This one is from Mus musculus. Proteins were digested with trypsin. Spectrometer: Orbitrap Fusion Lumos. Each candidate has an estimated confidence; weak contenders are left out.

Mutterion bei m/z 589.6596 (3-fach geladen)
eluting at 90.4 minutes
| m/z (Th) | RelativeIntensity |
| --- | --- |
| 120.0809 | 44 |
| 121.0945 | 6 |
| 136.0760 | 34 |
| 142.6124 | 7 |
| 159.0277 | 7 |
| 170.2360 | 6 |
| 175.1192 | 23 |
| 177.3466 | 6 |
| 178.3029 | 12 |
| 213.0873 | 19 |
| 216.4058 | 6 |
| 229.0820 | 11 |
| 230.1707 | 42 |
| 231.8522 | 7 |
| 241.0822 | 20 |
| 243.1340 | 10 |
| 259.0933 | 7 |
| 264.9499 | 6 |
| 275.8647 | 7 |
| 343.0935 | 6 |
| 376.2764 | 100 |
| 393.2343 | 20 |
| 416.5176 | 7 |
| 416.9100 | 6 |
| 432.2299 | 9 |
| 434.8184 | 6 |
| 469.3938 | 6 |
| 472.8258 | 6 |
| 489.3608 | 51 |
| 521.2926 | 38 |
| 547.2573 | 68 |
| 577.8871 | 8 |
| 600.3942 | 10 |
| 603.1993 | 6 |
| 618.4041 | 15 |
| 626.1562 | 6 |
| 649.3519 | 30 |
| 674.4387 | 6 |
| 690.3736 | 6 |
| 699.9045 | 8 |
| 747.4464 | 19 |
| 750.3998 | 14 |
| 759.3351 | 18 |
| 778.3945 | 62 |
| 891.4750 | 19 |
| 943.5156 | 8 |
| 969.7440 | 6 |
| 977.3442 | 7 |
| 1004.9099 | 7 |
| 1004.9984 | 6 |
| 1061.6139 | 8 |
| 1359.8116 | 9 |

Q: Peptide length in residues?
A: 10 residues in total.

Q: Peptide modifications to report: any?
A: Yes, specifically a TMT 6/10/11-plex tag on the N-terminus and a TMT 6/10/11-plex tag on K10.

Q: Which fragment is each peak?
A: y1 (376.2764) | y2 (489.3608) | y3 (618.4041) | y4 (747.4464) | b1 (393.2343) | b2 (521.2926) | b3 (649.3519) | b4 (778.3945) | b5 (891.4750) | y3-H2O (600.3942) | a4 (750.3998) | internal-EE-H2O (241.0822) | internal-EL (243.1340) | internal-EE (259.0933) | imm. Y (136.0760) | cleaved tag (230.1707)

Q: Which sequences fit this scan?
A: (tmt)-YQQELEEEIK(tmt) 99%

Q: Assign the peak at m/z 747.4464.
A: m/z 747.4464: y4, the last 4 residues (EEIK), charge 1+.

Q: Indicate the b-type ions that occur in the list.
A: b1, b2, b3, b4 and b5.